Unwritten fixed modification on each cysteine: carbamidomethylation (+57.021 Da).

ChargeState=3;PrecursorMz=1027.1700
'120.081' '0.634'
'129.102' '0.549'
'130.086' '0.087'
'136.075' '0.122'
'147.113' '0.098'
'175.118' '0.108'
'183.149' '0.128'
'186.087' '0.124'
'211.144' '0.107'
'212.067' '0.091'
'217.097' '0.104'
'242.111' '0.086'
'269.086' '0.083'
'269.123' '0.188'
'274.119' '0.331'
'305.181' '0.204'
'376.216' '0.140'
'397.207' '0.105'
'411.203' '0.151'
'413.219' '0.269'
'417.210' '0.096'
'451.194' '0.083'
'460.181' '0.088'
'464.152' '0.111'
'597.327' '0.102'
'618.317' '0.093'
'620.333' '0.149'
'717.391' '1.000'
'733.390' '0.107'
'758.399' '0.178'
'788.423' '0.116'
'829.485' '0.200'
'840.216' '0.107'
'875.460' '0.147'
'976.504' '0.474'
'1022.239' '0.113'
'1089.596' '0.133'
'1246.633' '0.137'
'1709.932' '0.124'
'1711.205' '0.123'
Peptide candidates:
  [+42.0106]-FSGFGSGAGGKPLEGLSNGNNITSAPPFASAK: 0.85
PTMs: acetylation on the N-terminus
Calculated monoisotopic mass: 3078.5047 Da
Precursor mass error: -5.4 ppm
Explained intensity: 62%
Cleavages seen: 9 of 31
Protein: Nuclear pore complex protein Nup50 (NUP50, Q9UKX7)
Species: Homo sapiens
Order not fixed by the main ion series: F1-N21, P27-F28, S30-A31
Ions assigned:
120.08 imm F
129.10 y1-H2O
130.09 y1-NH3
147.11 y1
183.15 internal PL-CO
186.09 internal GAG
211.14 internal PL
305.18 y3
376.22 y4
397.21 internal PLEG
413.22 internal APPF
597.33 internal PLEGLS
620.33 y6
717.39 y7
788.42 y8
875.46 y9
976.50 y10
1089.60 y11

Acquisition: Source organism: Homo sapiens. The sample was digested using trypsin. The spectra were recorded with HCD fragmentation.